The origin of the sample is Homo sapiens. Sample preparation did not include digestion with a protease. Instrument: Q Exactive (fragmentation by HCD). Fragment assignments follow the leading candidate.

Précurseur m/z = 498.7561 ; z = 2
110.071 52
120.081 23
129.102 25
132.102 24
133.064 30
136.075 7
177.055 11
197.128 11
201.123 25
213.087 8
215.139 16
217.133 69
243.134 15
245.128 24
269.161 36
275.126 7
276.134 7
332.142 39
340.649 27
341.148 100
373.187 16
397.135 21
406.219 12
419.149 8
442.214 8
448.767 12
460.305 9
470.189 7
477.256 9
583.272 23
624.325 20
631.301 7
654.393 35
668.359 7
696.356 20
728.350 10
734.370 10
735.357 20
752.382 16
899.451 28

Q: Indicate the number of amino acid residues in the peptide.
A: The peptide has 8 residues.

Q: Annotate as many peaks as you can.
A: 132.102 [y1 +L] | 269.161 [y2 +H] | 406.219 [y3 +H] | 477.256 [y4 +A] | 624.325 [y5 +F] | 752.382 [y6 +Q] | 899.451 [y7 +F] | 245.128 [b2 +PF] | 373.187 [b3 +Q] | 728.350 [b6 +FAH] | 735.357 [y6-NH3] | 217.133 [a2] | 275.126 [internal-HH] | 276.134 [internal-FQ] | 110.071 [H immonium] | 120.081 [F immonium]

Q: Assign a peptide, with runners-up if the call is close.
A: PFQFAHHL (almost certain)

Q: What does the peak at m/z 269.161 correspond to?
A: For m/z 269.161, the assignment is y2: the last 2 residues (HL), charge 1+.

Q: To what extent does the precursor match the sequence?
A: -0.1 ppm, based on a calculated m/z of 498.7561.